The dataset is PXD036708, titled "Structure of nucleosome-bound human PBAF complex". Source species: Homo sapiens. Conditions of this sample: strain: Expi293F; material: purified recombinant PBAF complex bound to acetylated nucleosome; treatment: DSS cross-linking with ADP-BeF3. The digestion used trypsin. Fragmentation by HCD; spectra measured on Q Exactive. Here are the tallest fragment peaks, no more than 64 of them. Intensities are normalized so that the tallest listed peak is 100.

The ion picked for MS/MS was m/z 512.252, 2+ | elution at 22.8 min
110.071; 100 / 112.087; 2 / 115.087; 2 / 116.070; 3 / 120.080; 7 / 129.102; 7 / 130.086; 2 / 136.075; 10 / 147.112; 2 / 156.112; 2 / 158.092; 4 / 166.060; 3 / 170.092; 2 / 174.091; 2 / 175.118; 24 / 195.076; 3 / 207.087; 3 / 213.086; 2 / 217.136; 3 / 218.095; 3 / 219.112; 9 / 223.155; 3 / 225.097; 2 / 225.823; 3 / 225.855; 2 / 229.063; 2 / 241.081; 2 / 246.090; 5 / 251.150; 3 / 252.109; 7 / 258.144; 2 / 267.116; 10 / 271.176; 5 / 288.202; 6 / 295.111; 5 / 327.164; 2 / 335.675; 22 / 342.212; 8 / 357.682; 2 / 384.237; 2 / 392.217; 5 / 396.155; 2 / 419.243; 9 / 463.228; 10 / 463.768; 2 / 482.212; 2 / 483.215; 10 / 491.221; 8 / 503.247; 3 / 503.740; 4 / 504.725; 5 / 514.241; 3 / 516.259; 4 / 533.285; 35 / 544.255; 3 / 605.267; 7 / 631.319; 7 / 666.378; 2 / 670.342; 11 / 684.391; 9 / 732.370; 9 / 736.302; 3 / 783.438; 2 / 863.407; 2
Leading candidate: (-18.01)-EELHNMLR
Assignment confidence: 0.70
Observed mass: 1022.489 Da
Peak identities:
110.071	Imm-H
112.087	Imm-R-NH3
158.092	y1-NH3
175.118	y1
213.086	a2
218.095	NM-CO internal
223.155	LH-CO internal
241.081	b2
246.090	NM internal
251.150	LH internal
252.109	HN internal
271.176	y2-NH3
288.202	y2
327.164	y5-NH3++
335.675	y5++
392.217	y6++
419.243	y3
463.228	a4
491.221	b4
503.247	p-H2O++
503.740	p-NH3++
516.259	y4-NH3
533.285	y4
605.267	b5
670.342	y5
736.302	b6